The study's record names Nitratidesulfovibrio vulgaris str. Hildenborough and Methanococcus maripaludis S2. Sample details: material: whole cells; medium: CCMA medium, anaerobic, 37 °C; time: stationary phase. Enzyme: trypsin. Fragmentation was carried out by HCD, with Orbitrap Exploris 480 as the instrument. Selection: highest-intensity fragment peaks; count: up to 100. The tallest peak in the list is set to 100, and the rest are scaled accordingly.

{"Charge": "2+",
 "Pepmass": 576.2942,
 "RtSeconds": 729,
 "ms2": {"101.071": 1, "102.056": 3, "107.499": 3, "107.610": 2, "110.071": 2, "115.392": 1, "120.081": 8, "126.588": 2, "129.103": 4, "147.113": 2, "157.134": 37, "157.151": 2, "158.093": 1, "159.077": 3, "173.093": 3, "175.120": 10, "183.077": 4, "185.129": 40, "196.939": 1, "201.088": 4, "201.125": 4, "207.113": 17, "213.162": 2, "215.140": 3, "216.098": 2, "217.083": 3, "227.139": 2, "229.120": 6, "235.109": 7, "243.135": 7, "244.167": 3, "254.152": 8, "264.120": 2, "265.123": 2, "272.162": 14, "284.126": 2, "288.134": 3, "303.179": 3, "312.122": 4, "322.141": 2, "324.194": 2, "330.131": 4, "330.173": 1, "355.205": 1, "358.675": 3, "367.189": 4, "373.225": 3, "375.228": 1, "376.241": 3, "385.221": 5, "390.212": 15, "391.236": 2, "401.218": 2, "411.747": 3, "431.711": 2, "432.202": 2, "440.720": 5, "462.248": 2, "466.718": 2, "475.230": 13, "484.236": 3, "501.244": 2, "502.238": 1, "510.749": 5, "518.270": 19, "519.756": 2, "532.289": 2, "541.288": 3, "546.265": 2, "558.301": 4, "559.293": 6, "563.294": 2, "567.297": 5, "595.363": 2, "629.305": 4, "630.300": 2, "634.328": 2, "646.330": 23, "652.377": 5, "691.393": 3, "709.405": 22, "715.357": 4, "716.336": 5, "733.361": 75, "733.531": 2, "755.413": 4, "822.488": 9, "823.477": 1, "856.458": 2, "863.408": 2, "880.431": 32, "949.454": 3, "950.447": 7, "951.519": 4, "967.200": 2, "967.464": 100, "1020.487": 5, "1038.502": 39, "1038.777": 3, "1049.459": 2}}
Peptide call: IASFSQQSQR (prob. 0.99)
Elemental formula: C48H78N16O17
Monoisotopic mass: 1150.5731 Da
Backbone bonds with an ion: 9 of 9
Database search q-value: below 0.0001
Protein match: Flavin-dependent thymidylate synthase (thyX, Q729U4)
Location: 92-101
Organism: Nitratidesulfovibrio vulgaris
Assigned peaks:
967.46  y8
733.36  y6
185.13  b2
1038.50  y9
157.13  a2
880.43  y7
646.33  y5
518.27  y4
207.11  internal-SF-CO
390.21  y3
272.16  b3
475.23  y8-H2O++
175.12  y1
120.08  imm. F
254.15  b3-H2O
950.45  y8-NH3
235.11  internal-SF
1020.49  y9-H2O
716.34  y6-NH3
567.30  prec-H2O++
440.72  y7++
510.75  y9-H2O++
367.19  y6++
629.31  y5-NH3
715.36  y6-H2O
484.24  y8++
244.17  a3
949.45  y8-H2O
159.08  internal-AS
303.18  y2
358.68  y6-NH3++
216.10  internal-SQ
432.20  y7-NH3++
519.76  y9++
501.24  y4-NH3
634.33  b6
322.14  internal-SFS
401.22  b4-H2O
431.71  y7-H2O++
863.41  y7-NH3
101.07  imm. Q
158.09  y1-NH3